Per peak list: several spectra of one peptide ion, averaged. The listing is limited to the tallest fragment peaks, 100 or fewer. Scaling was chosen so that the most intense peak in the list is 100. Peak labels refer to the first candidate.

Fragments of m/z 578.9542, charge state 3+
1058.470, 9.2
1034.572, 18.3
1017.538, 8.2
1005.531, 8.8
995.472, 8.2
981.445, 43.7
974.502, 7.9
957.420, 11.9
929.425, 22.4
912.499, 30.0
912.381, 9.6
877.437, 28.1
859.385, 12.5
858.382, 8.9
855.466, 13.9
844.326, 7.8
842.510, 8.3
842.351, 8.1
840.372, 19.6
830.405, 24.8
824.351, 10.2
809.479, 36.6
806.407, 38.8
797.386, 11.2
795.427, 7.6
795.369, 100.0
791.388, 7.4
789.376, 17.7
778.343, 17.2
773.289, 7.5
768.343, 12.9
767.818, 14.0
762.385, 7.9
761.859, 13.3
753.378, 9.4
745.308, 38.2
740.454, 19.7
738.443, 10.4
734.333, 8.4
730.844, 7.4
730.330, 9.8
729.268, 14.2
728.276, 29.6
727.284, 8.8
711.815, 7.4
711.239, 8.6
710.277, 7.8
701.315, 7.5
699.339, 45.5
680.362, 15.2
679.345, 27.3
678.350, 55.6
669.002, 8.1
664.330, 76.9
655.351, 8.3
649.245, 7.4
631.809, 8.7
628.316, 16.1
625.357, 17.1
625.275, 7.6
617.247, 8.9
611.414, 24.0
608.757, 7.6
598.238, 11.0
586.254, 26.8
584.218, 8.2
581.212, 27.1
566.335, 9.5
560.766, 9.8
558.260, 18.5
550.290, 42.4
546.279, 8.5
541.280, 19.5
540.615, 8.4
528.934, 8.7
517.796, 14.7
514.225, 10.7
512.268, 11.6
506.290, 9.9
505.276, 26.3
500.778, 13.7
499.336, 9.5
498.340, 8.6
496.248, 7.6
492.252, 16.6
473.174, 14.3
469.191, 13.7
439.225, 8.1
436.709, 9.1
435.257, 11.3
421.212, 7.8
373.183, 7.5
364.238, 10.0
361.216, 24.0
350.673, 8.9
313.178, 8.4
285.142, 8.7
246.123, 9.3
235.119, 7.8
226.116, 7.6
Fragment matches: b2 (226.116), internal LAQ (313.178), y3 (361.216), y8++ (439.225), b4 (469.191), y4 (492.252), b5-NH3 (581.212), b5 (598.238), internal PDQEF (617.247), y6 (678.350), y6 iso1 (679.345), b6-H2O (727.284), b6-NH3 (728.276), b6-NH3 iso1 (729.268), internal PDQEFL (730.330), b6 (745.308), y7-NH3 (789.376), y14-NH3++ (795.369), y7 (806.407), b7-H2O (840.372), b7 (858.382), y8 (877.437), b8 (929.425)
Best match: QPDQEFLAQVSMVSR
Est. probability: 99%
Runners-up: -
Chemical formula: C74H119N21O25S; Calculated monoisotopic mass: 1733.8407 Da; Share of listed intensity explained: 34%; Backbone bonds with an ion: 9 of 14

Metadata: The sample was prepared from Zea mays. Fragmentation | CID.